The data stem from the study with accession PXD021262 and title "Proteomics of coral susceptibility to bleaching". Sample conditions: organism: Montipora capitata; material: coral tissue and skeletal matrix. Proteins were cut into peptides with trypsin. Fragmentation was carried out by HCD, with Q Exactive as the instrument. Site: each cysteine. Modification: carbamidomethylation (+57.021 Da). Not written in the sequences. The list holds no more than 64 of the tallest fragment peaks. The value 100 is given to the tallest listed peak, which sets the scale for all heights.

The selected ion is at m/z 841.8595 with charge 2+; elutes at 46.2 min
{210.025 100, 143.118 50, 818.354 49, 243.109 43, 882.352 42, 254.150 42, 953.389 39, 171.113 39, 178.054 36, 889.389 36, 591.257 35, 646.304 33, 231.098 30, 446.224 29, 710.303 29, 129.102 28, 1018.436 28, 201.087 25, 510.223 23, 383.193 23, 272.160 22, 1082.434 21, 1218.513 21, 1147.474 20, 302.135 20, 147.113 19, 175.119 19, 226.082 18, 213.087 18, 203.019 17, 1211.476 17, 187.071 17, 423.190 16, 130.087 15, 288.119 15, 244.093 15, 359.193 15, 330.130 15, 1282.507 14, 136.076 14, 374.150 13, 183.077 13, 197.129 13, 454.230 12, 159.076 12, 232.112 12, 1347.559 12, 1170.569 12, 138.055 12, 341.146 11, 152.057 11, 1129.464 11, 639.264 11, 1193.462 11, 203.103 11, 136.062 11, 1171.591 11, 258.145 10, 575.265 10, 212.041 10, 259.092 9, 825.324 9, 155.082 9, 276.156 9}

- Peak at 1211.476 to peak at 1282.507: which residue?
  The spacing comes out at 71.031. That corresponds to alanine (A), residue mass 71.037.

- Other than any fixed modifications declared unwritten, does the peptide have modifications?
  Yes - oxidation on M14.

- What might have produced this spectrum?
  GLTEAEEAGDAESM[Oxidation]EK
Posterior probability: 0.99

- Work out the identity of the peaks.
  147.113: y1; 276.156: y2; 423.190: y3; 510.223: y4; 639.264: y5; 710.303: y6; 825.324: y7; 882.352: y8; 953.389: y9; 1082.434: y10; 1211.476: y11; 1282.507: y12; 171.113: b2; 272.160: b3; 129.102: y1-H2O; 130.087: y1-NH3; 258.145: y2-H2O; 359.193: y3-CH4SO; 446.224: y4-CH4SO; 575.265: y5-CH4SO; 646.304: y6-CH4SO; 818.354: y8-CH4SO; 889.389: y9-CH4SO; 1018.436: y10-CH4SO; 1147.474: y11-CH4SO; 1193.462: y11-H2O; 1218.513: y12-CH4SO; 1347.559: y13-CH4SO; 254.150: b3-H2O; 383.193: b4-H2O; 454.230: b5-H2O; 143.118: a2; 244.093: int. AGD; 288.119: int. AES; 302.135: int. TEA; 330.130: int. EAE

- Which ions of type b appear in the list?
  b2 and b3.

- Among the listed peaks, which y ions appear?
  y1, y2, y3, y4, y5, y6, y7, y8, y9, y10, y11 and y12.

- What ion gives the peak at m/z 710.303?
  You are looking at y6 at m/z 710.303, which corresponds to the last 6 residues (AESMEK), charge 1+.

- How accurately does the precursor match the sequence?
  Calc. m/z 841.8567, error +3.3 ppm.